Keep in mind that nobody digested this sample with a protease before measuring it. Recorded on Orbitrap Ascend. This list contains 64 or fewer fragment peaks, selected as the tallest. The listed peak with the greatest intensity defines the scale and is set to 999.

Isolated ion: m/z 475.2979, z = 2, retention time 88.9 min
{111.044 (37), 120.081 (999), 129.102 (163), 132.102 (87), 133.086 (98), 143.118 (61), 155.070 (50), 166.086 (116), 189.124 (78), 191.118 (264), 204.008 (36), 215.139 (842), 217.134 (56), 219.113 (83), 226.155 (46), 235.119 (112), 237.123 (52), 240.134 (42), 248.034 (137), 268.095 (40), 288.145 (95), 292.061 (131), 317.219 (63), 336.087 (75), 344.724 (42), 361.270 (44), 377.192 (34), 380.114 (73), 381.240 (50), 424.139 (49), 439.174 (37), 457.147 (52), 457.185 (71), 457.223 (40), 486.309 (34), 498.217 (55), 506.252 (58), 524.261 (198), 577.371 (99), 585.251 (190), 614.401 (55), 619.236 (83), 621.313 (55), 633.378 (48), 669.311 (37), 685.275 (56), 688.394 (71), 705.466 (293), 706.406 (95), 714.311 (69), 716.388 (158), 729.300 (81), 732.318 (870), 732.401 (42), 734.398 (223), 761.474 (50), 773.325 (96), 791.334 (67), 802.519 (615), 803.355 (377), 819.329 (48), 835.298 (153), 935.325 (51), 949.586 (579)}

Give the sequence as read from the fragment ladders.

The precursor is at m/z 475.2979, its charge is 2+, and its neutral mass is 948.581 Da.

y ladder, read from the C-terminal end, beginning with water plus a proton (19.018):
y1 132.102: +113.084 = L/I
y2 189.124: +57.022 = G
y3 317.219: +128.095 = K
y5 577.371: +260.152 = a gap (could be F + L/I, in either order)
y6 705.466: +128.095 = K
y7 802.519: +97.053 = P
End of the y ladder to MH+: 147.07 = F

b ions: N-terminus first, starting mass one proton (1.007):
b ion 633.378: +632.371 = residues left unassigned
b ion 761.474: +128.096 = K
MH+ less water exceeds the last b ion by 170.10, corresponding to a gap (could be A + V, or G + L/I, in either order)

From these steps alone: FPK[gap 260.152]KGL. L stands for leucine or isoleucine, which have the same mass.

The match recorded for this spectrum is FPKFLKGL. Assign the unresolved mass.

- FL: calculated 260.152, observed 260.152
Total: 948.580 Da calculated, 948.581 Da from the precursor.

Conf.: 0.99
Assigned peaks: y1 132.102, y2 189.124, y3 317.219, y5 577.371, y6 705.466, y7 802.519, b5 633.378, b6 761.474, b6(2+) 381.240, y6-NH3(2+) 344.724, a2 217.134, parent 949.586, PKFL internal 486.309, PKFLK internal 614.401, F immonium 120.081